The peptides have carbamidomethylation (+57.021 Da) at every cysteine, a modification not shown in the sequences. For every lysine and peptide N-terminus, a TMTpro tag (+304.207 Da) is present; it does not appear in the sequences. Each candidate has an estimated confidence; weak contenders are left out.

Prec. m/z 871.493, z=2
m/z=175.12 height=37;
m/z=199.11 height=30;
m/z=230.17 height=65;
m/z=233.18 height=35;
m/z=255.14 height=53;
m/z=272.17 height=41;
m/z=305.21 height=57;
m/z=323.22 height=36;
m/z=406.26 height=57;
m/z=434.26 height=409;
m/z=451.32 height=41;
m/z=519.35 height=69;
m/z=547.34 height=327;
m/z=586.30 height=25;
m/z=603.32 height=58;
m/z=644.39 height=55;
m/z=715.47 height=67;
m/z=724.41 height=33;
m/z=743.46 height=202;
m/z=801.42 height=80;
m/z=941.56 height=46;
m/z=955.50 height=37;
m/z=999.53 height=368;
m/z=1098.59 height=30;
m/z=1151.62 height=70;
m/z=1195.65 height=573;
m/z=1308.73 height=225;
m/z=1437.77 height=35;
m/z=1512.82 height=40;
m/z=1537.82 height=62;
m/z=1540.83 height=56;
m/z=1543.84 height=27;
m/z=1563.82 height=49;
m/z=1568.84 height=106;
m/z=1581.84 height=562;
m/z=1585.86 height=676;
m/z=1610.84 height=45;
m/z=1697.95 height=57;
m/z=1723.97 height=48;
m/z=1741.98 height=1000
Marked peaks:
175.12,y1 +R
272.17,y2 +P
603.32,y5 +PSF
801.42,y7 +PT
999.53,y9 +PT
1098.59,y10 +V
1195.65,y11 +P
1308.73,y12 +L
434.26,b1 +E
547.34,b2 +L
644.39,b3 +P
743.46,b4 +V
941.56,b6 +PT
255.14,y2-NH3
586.30,y5-NH3
406.26,a1
519.35,a2
715.47,a4
1741.98,prec
199.11,internal-PT
305.21,tag ion
Top hit: ELPVPTPTPSFPR - high
Explained intensity: 65%; Cleavages seen: 8 of 12; Species: Python bivittatus; Neutral mass: 1740.971 Da; Termini: one end was not made by the enzyme; Order not shown by the fragments: P5-T6, P7-T8, P9-F11

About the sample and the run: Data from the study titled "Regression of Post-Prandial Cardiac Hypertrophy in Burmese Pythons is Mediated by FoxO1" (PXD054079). Source species: Python bivittatus. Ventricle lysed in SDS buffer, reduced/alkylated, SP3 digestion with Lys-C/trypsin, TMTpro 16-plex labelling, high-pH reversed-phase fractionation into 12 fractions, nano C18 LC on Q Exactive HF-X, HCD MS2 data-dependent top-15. Sample conditions: material: heart ventricle tissue; mixed: pooled feeding timepoints (TMT multiplex). Protease: trypsin. Instrument of acquisition: Q Exactive HF-X. Where isotope peaks gave a fragment's charge, it was converted to its singly charged m/z.